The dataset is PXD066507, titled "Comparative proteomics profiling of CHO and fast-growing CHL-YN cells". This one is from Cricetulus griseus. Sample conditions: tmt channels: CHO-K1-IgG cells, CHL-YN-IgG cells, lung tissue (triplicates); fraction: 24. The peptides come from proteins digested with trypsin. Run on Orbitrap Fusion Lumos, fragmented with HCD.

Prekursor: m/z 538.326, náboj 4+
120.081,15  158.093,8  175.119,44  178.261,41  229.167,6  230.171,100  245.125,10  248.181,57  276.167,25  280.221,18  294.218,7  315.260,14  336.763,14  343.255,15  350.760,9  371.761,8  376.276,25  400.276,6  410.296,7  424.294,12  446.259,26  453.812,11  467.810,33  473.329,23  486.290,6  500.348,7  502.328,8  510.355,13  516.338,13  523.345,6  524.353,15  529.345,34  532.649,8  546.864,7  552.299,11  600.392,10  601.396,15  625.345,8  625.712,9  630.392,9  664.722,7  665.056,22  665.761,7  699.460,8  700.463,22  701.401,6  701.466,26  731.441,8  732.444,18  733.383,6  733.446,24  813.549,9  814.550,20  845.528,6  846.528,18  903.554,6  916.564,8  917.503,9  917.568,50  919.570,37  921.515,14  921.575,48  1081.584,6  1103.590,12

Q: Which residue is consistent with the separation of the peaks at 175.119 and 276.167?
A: Spacing 101.048 -> threonine (T), residue mass 101.048.

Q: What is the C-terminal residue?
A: R = arginine.

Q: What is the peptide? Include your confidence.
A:
1. [+229.1629]-K[+229.1629]IFSIPDEK[+229.1629]ETR: 0.99

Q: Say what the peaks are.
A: 175.119 -> y1+ | 276.167 -> y2+ | 446.259 -> y5++ | 1103.590 -> y7+ | 552.299 -> y7++ | 294.218 -> b1++ | 350.760 -> b2++ | 424.294 -> b3++ | 467.810 -> b4++ | 524.353 -> b5++ | 630.392 -> b7++ | 625.712 -> b10+++ | 158.093 -> y1-NH3+ | 120.081 -> immonium F | 230.171 -> intact tag

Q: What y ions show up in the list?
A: y1, y2, y5 and y7.

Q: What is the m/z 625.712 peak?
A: The peak at m/z 625.712 is assigned to b10+++, which represents the first 10 residues (KIFSIPDEKE), charge 3+.

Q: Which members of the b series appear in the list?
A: b1, b2, b3, b4, b5, b7 and b10.